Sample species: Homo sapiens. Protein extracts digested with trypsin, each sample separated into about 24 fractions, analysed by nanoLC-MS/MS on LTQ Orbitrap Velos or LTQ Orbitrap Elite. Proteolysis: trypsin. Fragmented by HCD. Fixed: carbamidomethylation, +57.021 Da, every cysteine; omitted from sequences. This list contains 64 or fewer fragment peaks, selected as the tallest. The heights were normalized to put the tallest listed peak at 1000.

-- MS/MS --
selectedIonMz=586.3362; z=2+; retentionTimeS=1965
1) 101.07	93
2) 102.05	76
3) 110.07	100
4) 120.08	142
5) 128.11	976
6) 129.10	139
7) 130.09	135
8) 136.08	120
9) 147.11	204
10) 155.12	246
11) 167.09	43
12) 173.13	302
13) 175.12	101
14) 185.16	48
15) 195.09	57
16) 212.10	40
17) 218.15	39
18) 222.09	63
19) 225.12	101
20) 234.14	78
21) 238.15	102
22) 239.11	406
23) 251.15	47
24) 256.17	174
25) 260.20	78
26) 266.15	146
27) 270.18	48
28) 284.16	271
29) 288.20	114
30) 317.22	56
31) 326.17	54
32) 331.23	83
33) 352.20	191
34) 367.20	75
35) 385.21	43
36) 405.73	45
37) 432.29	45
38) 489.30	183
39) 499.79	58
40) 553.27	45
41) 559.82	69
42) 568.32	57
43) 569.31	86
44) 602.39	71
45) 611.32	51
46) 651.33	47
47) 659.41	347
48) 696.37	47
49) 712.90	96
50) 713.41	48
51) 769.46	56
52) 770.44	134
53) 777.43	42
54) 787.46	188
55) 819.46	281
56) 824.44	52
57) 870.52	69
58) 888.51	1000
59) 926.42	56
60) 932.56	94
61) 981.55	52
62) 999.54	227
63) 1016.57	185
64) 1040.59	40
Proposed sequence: [Acetyl]-LQTQGLGTALK, 99%
Error: -2.6 ppm
Cleavages seen: 10 of 10
Residues the ladder does not order: none
Peak identities: 888.51 y9 | 128.11 a1 | 659.41 y7 | 284.16 b2 | 999.54 y10-NH3 | 147.11 y1 | 787.46 y8 | 1016.57 y10 | 489.30 y5 | 256.17 a2 | 266.15 b2-H2O | 129.10 y1-H2O | 130.09 y1-NH3 | 770.44 y8-NH3 | 101.07 Imm-Q | 331.23 y3 | 260.20 y2 | 367.20 b3-H2O | 602.39 y6 | 499.79 y10-H2O^2 | 769.46 y8-H2O | 432.29 y4 | 385.21 b3